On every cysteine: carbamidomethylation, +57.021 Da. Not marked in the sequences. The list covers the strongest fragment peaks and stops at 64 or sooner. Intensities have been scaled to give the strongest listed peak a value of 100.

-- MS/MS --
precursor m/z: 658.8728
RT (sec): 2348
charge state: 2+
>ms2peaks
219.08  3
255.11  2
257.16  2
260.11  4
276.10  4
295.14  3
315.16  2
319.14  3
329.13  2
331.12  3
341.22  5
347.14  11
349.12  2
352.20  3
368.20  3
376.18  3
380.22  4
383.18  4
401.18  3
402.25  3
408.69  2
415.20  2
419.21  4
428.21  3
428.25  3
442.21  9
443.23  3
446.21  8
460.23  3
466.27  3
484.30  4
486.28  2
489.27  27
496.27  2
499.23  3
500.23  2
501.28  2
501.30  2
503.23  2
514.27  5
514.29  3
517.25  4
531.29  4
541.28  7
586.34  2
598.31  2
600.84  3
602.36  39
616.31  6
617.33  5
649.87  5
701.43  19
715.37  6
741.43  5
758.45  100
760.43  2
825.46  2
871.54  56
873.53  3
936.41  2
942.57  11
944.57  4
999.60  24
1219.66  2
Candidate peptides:
* VSMGALGVISQVR [99%]
Backbone bonds with an ion: 8 of 12
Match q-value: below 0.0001
From protein: FAD-linked oxidoreductase (CCNA_01277, A0A0H3C651)
Protein positions: 204-216
Stretches of unproven order: V1-M3, Q11-R13
Identified fragments: 402.25 (y3) | 489.27 (y4) | 602.36 (y5) | 701.43 (y6) | 758.45 (y7) | 871.54 (y8) | 942.57 (y9) | 999.60 (y10) | 446.21 (b5) | 616.31 (b7) | 715.37 (b8) | 257.16 (y2-NH3) | 741.43 (y7-NH3) | 541.28 (b6-H2O) | 598.31 (b7-H2O) | 649.87 (p-H2O++) | 219.08 (internal-SM) | 260.11 (internal-MGA) | 276.10 (internal-SMG) | 315.16 (internal-SQV) | 341.22 (internal-ALGV) | 347.14 (internal-SMGA)

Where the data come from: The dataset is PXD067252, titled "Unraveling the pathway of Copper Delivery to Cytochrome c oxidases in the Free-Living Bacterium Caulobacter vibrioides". This sample is of Caulobacter vibrioides NA1000 origin. The sample: strain: NA1000; material: whole cells. Protease for the digest: trypsin. Instrument used: timsTOF Pro.